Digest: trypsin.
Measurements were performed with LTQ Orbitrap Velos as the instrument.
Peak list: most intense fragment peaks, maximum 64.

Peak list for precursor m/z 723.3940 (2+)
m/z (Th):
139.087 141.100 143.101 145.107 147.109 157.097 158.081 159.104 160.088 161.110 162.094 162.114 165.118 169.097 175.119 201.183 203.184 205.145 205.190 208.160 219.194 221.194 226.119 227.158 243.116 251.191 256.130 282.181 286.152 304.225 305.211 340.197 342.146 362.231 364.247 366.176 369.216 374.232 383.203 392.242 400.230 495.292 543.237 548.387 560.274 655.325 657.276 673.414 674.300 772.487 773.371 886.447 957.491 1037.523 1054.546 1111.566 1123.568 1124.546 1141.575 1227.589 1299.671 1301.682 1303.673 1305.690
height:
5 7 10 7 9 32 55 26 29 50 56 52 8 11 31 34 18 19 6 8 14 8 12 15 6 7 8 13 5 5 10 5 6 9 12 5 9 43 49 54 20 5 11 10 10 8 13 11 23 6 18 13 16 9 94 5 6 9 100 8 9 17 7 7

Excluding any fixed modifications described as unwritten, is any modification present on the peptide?
Affirmative: an iTRAQ 8-plex tag on the N-terminus and carbamidomethylation on C7.

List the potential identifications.
- [iTRAQ8plex]-SPALVNC[Carbamidomethyl]PQR (0.99)

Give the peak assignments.
m/z 175.12: y1+
m/z 282.18: internal PAL
m/z 286.15: y2-NH3+
m/z 305.21: cleaved tag
m/z 364.25: a1+
m/z 383.20: y3-NH3+
m/z 392.24: b1+
m/z 400.23: y3+
m/z 495.29: internal PALVN
m/z 543.24: y4-NH3+
m/z 655.33: internal PALVNC[Carbamidomethyl]
m/z 657.28: y5-NH3+
m/z 673.41: b4+
m/z 674.30: y5+
m/z 772.49: b5+
m/z 773.37: y6+
m/z 886.45: y7+
m/z 957.49: y8+
m/z 1037.52: y9-NH3+
m/z 1054.55: y9+

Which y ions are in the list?
y1, y3, y5, y6, y7, y8 and y9.

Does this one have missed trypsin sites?
Zero missed sites.

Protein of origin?
Small ribosomal subunit protein uS12c (rps12, A0T0K4), residues 21 to 30.

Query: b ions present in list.
b1, b4 and b5.